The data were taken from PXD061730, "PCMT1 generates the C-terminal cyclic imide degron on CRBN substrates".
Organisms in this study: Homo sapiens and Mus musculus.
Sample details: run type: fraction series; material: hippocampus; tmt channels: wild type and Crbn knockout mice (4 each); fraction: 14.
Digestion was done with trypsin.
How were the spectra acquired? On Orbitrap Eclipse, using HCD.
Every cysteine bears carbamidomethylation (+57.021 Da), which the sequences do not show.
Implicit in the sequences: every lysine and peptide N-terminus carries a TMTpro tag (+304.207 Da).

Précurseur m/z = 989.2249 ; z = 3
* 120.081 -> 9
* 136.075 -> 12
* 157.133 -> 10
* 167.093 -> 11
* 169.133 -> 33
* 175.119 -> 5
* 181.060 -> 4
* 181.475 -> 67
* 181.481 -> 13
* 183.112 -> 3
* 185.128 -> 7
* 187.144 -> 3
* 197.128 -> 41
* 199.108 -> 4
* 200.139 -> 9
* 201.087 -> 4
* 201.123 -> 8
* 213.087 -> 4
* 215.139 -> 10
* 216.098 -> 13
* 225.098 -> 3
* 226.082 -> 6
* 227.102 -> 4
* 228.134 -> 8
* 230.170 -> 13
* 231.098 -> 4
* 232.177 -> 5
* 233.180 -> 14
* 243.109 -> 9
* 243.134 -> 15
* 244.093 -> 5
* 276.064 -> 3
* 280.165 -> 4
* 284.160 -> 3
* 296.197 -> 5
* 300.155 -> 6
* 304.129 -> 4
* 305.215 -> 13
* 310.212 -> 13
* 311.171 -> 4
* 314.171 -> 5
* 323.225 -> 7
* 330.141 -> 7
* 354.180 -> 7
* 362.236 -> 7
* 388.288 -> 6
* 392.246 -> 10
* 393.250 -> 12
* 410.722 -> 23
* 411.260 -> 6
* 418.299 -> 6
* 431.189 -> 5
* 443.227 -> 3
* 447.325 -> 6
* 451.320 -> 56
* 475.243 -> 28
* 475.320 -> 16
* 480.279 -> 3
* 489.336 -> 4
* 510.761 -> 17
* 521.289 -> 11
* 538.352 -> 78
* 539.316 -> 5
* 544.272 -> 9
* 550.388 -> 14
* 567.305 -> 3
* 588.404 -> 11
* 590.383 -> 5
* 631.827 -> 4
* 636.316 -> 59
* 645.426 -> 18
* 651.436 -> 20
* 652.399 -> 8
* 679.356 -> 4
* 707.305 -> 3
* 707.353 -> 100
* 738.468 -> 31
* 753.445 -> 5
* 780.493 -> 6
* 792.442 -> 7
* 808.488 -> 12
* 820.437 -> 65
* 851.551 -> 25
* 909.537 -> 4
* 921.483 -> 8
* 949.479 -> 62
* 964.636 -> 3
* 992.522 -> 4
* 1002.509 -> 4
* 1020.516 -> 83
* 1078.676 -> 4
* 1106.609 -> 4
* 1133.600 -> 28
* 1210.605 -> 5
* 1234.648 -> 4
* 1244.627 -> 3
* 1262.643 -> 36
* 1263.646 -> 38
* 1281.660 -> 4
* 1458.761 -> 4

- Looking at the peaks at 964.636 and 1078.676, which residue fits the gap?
  That is a gap of 114.040, so it matches asparagine (N) (residue mass 114.043).

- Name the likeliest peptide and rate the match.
  SEDALEALEPVLTSQNILSISK
Confidence in the match: 0.99
Alternatives: none found

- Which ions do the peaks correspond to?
  * 157.133 = int(AL-CO)
* 169.133 = int(PV-CO)
* 183.112 = int(LS-H2O)
* 185.128 = int(AL)
* 187.144 = int(LT-CO)
* 197.128 = int(PV)
* 199.108 = int(EP-CO)
* 200.139 = int(NI-CO)
* 201.087 = int(EA)
* 201.123 = int(LS)
* 215.139 = int(LT)
* 216.098 = int(SQ)
* 227.102 = int(EP)
* 228.134 = int(NI)
* 243.109 = int(QN)
* 243.134 = int(LE)
* 300.155 = int(DAL)
* 305.215 = intact tag
* 310.212 = int(PVL)
* 314.171 = int(ALE)
* 330.141 = int(SQN)
* 392.246 = b1
* 411.260 = int(PVLT)
* 431.189 = int(TSQN)
* 443.227 = int(SQNI)
* 451.320 = y1
* 521.289 = b2
* 538.352 = y2
* 636.316 = b3
* 651.436 = y3
* 679.356 = a4
* 707.353 = b4
* 738.468 = y4
* 792.442 = a5
* 820.437 = b5
* 851.551 = y5
* 921.483 = a6
* 949.479 = b6
* 964.636 = y6
* 992.522 = a7
* 1002.509 = b7-H2O
* 1020.516 = b7
* 1078.676 = y7
* 1133.600 = b8
* 1234.648 = a9
* 1244.627 = b9-H2O
* 1262.643 = b9
* 1263.646 = b9 iso1
* 1458.761 = b11

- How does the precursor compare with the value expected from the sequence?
  The deviation from the calculated m/z of 989.2245 is +0.4 ppm.

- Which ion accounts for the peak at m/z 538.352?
  m/z 538.352 corresponds to y2, i.e. the last 2 residues (SK), charge 1+.